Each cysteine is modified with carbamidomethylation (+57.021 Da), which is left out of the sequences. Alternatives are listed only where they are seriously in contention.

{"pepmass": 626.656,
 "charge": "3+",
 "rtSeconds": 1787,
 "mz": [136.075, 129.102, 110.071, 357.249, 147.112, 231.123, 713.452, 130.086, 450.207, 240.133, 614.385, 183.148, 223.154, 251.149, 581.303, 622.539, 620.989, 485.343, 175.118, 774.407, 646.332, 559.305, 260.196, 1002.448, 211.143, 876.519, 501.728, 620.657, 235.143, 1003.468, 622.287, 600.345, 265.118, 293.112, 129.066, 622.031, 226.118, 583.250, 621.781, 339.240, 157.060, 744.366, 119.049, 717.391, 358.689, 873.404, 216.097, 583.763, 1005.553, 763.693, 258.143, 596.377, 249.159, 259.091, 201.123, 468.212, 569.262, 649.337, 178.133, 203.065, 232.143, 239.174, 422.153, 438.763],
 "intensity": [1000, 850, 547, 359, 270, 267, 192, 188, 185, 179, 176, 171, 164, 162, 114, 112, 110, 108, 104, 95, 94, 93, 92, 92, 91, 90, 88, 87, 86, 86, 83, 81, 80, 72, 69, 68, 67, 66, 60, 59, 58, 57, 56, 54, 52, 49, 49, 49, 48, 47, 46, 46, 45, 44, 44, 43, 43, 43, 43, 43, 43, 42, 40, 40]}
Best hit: SDKHLYEEYVEKPLK - almost certain
Modifications: none; Calculated monoisotopic mass: 1876.9571 Da; Backbone bonds with an ion: 12 of 14; Stretches of unproven order: S1-D2, H4-L5
Explained peaks:
110.071 → Imm-H
129.102 → y1-H2O
130.086 → y1-NH3
136.075 → Imm-Y
147.112 → y1
183.148 → internal-PL-CO
203.065 → b2
211.143 → internal-PL
223.154 → internal-HL-CO
240.133 → internal-EK-H2O
251.149 → internal-HL
258.143 → internal-EK
259.091 → internal-EE
260.196 → y2
265.118 → internal-YE-CO
293.112 → internal-YE
339.240 → y3-H2O
357.249 → y3
422.153 → internal-YEE
438.763 → y7^2
450.207 → b4-H2O
485.343 → y4
501.728 → b8^2
559.305 → y13^3
581.303 → b5
596.377 → y5-H2O
614.385 → y5
620.657 → precursor-H2O^3
620.989 → precursor-NH3^3
649.337 → y10^2
713.452 → y6
744.366 → b6
774.407 → y12^2
873.404 → b7
876.519 → y7
1002.448 → b8
1005.553 → y8

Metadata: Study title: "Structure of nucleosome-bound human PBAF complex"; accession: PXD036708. The sample was obtained from Homo sapiens. Sample conditions: strain: Expi293F; material: purified recombinant PBAF complex bound to acetylated nucleosome; treatment: DSS cross-linking with ADP-BeF3. The digest was prepared with trypsin. Acquired on Q Exactive with HCD.